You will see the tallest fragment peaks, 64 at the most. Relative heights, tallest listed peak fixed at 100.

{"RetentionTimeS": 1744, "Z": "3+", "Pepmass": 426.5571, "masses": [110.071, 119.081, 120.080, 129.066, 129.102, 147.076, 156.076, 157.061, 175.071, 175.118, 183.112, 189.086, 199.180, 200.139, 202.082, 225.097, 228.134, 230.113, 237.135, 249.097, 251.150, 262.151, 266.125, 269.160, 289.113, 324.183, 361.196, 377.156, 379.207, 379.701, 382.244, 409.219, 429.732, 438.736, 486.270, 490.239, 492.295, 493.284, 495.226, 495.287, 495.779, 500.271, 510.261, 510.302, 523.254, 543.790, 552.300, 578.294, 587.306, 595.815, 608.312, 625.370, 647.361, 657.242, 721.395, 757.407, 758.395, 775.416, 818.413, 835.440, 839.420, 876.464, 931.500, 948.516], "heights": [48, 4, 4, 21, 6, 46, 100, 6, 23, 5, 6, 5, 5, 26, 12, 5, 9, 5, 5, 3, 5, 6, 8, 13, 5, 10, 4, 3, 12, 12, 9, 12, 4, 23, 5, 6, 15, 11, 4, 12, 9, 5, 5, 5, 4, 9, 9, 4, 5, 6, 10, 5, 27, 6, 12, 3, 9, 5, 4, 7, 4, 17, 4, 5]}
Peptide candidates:
  SSNLTQHQLLH (very strong)
PTMs: none | Formula: C54H88N18O18 | Share of listed intensity explained: 70% | Backbone bonds with an ion: 10 of 10 | Observed mass: 1276.649 Da
Identified fragments: imm. H 110.07, a2 147.08, y1 156.08, b2-H2O 157.06, b2 175.07, internal-NL-CO 200.14, internal-SN 202.08, internal-NL 228.13, internal-TQ 230.11, y2-H2O 251.15, internal-QH 266.13, y2 269.16, b3 289.11, y5^2+ 324.18, internal-HQL 379.21, y6-NH3^2+ 379.70, y3 382.24, y7-H2O^2+ 429.73, y7^2+ 438.74, y8-H2O^2+ 486.27, y4-H2O 492.30, internal-TQHQ 495.23, y4 510.30, y9-NH3^2+ 543.79, y9^2+ 552.30, y10-NH3^2+ 587.31, y10^2+ 595.82, y5 647.36, y6-NH3 758.40, y6 775.42, y7 876.46

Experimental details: organism=Homo sapiens. Fragmentation mode: HCD.